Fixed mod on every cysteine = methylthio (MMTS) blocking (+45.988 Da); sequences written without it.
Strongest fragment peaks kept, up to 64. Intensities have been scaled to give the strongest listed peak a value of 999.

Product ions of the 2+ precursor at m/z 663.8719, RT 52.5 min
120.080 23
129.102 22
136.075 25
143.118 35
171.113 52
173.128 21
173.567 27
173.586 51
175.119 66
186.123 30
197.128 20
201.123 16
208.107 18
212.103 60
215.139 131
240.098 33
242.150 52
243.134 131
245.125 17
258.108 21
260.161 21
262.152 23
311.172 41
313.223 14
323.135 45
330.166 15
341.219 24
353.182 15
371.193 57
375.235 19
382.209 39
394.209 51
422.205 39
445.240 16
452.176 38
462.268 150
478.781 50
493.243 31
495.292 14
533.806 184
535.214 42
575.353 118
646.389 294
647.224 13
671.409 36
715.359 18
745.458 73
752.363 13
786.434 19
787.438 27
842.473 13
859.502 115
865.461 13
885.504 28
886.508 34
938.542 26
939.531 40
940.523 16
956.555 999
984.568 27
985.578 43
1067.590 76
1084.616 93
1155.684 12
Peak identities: 175.119 (y1), 262.152 (y2), 375.235 (y3), 462.268 (y4), 575.353 (y5), 646.389 (y6), 745.458 (y7), 859.502 (y8), 956.555 (y9), 478.781 (y9^2+), 1084.616 (y10), 243.134 (b2), 371.193 (b3), 245.125 (y2-NH3), 445.240 (y4-NH3), 842.473 (y8-NH3), 938.542 (y9-H2O), 939.531 (y9-NH3), 1067.590 (y10-NH3), 533.806 (y10-H2O^2+), 353.182 (b3-H2O), 215.139 (a2), 143.118 (internal VA-CO), 171.113 (internal VA), 173.128 (internal IS-CO), 201.123 (internal IS), 212.103 (internal PN), 240.098 (internal EQ-H2O), 258.108 (internal EQ), 311.172 (internal PNV), 382.209 (internal PNVA), 495.292 (internal PNVAI)
Candidate sequences:
  LEQPNVAISLSR [firm]
Modified residues: none; Formula: C57H99N17O19; Intensity explained: 77%; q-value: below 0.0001; Residues the ladder does not order: L1-E2

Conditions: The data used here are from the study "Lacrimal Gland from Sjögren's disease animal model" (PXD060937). The sample was taken from Mus musculus. Sample conditions: material: lacrimal gland; strain: NOR/LtJ (NOD-derived); health: Sjögren's disease model (dry eye); time: 38 weeks of age; extract: urea lysate, S-Trap tryptic digest. The peptides result from digestion with trypsin. MS2 spectra: HCD, acquired on Orbitrap Fusion ETD.